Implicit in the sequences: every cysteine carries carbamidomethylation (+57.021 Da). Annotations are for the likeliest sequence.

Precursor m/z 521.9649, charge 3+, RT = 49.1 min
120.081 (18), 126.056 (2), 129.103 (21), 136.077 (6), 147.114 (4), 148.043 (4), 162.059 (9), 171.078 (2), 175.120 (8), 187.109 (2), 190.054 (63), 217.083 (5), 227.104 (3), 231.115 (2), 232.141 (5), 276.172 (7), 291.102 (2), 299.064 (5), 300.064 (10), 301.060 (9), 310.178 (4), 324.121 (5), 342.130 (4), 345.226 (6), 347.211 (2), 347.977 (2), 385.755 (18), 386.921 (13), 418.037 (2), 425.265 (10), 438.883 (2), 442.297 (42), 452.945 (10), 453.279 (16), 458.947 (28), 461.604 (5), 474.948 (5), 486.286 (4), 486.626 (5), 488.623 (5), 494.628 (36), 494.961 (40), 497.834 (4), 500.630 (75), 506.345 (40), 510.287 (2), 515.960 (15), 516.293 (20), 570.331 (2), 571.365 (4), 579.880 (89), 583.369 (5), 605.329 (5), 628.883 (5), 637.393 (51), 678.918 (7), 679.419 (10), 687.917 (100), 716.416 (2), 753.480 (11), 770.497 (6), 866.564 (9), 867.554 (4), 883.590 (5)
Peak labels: imm F (120.081); a1 (162.059); y1 (175.120); b1 (190.054); internal TD (217.083); b2-64 (227.104); y2 (232.141); internal FK (276.172); b2 (291.102); b3-64 (342.130); y3 (345.226); y7^2 (385.755); y10^3 (386.921); y11^3 (425.265); y8^2 (442.297); y12^3 (458.947); y9-17^2 (497.834); parent-64^3 (500.630); y9^2 (506.345); parent-18^3 (515.960); parent-18^3 iso1 (516.293); y10-17^2 (571.365); y10^2 (579.880); y5-17 (583.369); y11-17^2 (628.883); y11^2 (637.393); y12-18^2 (678.918); y12-18^2 iso1 (679.419); y12^2 (687.917); y7-17 (753.480); y7 (770.497); y8-17 (866.564); y8 (883.590)
Proposed peptide: [Acetyl]-M[Oxidation]TDFKLGIVRLGR
ID confidence: 0.99
Competing matches: n/a
Formula: C69H118N20O19S
Error: +8.0 ppm
Matched intensity: 76%
From protein: Zinc finger MYND domain-containing protein 19 (ZMYND19, Q96E35)
Neutral mass: 1562.873 Da
Order taken from the database: G7-R10

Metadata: This sample is of Homo sapiens origin. Cleaved with trypsin. Spectra were acquired by HCD fragmentation.